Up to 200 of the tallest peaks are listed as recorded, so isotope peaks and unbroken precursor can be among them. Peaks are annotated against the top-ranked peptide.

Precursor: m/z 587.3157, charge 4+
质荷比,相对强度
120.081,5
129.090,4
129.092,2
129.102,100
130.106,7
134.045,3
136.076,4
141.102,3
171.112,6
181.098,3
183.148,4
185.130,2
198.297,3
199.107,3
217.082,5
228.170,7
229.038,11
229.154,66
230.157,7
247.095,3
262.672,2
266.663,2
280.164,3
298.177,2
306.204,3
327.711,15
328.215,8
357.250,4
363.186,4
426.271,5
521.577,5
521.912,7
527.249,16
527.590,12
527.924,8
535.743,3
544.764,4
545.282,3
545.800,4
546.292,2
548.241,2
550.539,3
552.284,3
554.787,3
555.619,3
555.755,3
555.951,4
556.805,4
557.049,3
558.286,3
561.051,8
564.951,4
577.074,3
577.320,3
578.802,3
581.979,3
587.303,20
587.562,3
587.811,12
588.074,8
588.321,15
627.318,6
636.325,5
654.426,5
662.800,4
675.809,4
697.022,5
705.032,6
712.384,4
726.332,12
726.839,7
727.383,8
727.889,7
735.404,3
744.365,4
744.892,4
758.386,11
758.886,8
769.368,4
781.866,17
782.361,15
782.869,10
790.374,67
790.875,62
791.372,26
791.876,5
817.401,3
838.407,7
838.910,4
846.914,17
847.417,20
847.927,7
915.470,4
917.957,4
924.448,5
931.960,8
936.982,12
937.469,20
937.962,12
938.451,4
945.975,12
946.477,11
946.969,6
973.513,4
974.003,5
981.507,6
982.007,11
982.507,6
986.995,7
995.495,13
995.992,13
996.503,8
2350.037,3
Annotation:
120.08,immonium F
229.15,y_2
230.16,y_2 13C
280.16,internal-PTV-H2O
298.18,internal-PTV
327.71,y_6(2+)
328.22,y_6(2+) 13C
357.25,y_3
426.27,internal-PTVK
527.25,b_14(3+)
545.28,b_9-NH3(2+)
564.95,b_15(3+)
654.43,y_6
781.87,b_14-NH3(2+)
790.37,b_14(2+)
790.88,b_14(2+) 13C
791.37,b_14(2+) 13C2
791.88,b_14(2+) 13C3
838.41,b_15-NH3(2+)
838.91,b_15-NH3(2+) 13C
846.91,b_15(2+)
847.42,b_15(2+) 13C
847.93,b_15(2+) 13C2
937.47,b_17-NH3(2+)
937.96,b_17-NH3(2+) 13C
945.98,b_17(2+)
946.48,b_17(2+) 13C
987.00,b_18-NH3(2+)
995.50,b_18(2+)
995.99,b_18(2+) 13C
ID: KTFDSSRQRAEGTDIPTVKPL [90%]
Formula: C101H168N30O34
Precursor mass error: -0.1 ppm
Intensity explained: 46%
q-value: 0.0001
Source protein: Zinc finger C2HC domain-containing protein 1A (ZC2HC1A, Q96GY0)
Organism: Homo sapiens
Measured neutral mass: 2345.234 Da
Order not shown by the fragments: K1-D14, P16-T17, P20-L21

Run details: This sample is of Homo sapiens origin. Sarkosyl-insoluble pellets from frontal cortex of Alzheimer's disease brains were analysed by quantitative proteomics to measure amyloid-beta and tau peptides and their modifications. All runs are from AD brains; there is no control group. Sample details: material: frontal cortex; clinical group: Alzheimer's disease. Peptides were generated by digestion with Lys-N. Acquisition details: instrument Orbitrap Eclipse, fragmentation HCD.